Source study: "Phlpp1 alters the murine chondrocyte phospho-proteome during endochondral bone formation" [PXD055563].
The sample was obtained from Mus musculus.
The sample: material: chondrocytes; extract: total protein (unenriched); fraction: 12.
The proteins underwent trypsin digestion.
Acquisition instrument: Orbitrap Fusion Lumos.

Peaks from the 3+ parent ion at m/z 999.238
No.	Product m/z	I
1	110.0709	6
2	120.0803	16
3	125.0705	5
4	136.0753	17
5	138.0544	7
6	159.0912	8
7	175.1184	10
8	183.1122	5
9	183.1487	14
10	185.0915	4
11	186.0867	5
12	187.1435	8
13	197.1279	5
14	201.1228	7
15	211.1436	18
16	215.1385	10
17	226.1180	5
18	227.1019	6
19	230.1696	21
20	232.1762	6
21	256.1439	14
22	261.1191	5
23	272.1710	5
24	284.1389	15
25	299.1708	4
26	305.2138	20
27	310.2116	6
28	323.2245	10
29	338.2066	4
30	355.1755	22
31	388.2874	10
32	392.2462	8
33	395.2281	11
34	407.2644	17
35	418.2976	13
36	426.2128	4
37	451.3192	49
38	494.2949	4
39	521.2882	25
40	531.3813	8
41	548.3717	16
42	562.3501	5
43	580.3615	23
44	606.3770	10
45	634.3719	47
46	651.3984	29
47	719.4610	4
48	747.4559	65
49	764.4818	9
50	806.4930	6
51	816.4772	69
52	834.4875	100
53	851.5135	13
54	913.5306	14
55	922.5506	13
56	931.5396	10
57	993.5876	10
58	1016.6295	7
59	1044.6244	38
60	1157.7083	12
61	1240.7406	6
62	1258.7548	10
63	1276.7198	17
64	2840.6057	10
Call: [TMTpro]-SELLSPLLTLGQYPWAASLAEK[TMTpro]
Est. probability: 0.99
Other candidates: none close
Modifications: a TMTpro tag on the N-terminus and a TMTpro tag on K22 | Formula: C127[13C]14H225N27[15N]4O39 | Matched intensity: 79% | Cleavages seen: 17 of 21 | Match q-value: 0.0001 | Species: Mus musculus | Measured neutral mass: 2994.692 Da | Order taken from the database: L10-Y13, P14-W15
Explained peaks:
ion	m/z
imm. Y	136.08
imm. W	159.09
int(LS-H2O)	183.11
int(PL-CO)	183.15
int(SP)	185.09
int(GQ)	186.09
int(LT-CO)	187.14
int(LT-H2O)	197.13
int(LS)	201.12
int(PL)	211.14
int(LT)	215.14
int(PW-CO)	256.14
int(PW)	284.14
int(LGQ)	299.17
tag ion	305.21
int(PWA)	355.18
b1	392.25
int(PWAA)	426.21
y1	451.32
b2	521.29
y2-H2O	562.35
y2	580.36
a3	606.38
b3	634.37
y3	651.40
a4	719.46
b4	747.46
y4	764.48
a5	806.49
b5-H2O	816.48
b5	834.49
y5	851.51
b6-H2O	913.53
y6	922.55
b6	931.54
y7	993.59
a7	1016.63
b7	1044.62
b8	1157.71
b9-H2O	1240.74
b9	1258.75
y9	1276.72